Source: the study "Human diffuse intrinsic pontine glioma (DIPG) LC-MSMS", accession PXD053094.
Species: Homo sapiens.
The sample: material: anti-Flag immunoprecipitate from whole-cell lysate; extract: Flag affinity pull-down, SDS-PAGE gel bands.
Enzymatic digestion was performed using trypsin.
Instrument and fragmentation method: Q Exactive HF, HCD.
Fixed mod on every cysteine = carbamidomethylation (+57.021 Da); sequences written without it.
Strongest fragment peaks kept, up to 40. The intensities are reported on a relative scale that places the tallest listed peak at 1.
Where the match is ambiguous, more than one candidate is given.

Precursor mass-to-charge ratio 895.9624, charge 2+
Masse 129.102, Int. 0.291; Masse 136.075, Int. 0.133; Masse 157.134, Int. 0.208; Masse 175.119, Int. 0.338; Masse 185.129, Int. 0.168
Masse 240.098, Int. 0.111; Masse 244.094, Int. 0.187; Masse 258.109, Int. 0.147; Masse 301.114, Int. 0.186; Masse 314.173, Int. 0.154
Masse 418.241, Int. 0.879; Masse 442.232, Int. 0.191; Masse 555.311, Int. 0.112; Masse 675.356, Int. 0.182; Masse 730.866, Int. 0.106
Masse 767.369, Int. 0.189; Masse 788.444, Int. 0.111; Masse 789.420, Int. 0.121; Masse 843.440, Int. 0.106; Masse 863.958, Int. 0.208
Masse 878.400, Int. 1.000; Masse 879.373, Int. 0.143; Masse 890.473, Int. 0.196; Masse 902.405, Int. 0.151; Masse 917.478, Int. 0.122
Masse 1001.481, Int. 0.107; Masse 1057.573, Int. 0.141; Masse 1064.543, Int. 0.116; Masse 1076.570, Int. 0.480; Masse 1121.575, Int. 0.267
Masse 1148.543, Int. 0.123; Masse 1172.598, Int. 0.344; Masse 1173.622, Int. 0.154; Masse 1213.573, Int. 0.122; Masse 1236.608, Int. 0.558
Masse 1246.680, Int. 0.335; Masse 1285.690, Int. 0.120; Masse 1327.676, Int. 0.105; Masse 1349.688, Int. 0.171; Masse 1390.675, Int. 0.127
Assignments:
- 675.356: y6
- 788.444: y7
- 917.478: y8
- 1064.543: y9
- 1121.575: y10
- 1236.608: y11
- 1349.688: y12
- 185.129: b2
- 314.173: b3
- 442.232: b4
- 555.311: b5
- 129.102: y1-18
- 1057.573: y10-64
- 1172.598: y11-64
- 1285.690: y12-64
- 730.866: y13-17(2+)
- 157.134: a2
- 863.958: precursor-64(2+)
Possible identities:
* ALEQLN(deam)GFELAGRPM(ox)K: 98%
Modified residues: deamidation on N6 and oxidation on M15
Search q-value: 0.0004
Protein: RNA-binding protein 39 (RBM39, Q14498)
Protein positions: 307-322
Taxon: Homo sapiens
Order not shown by the fragments: A1-L2, A11-K16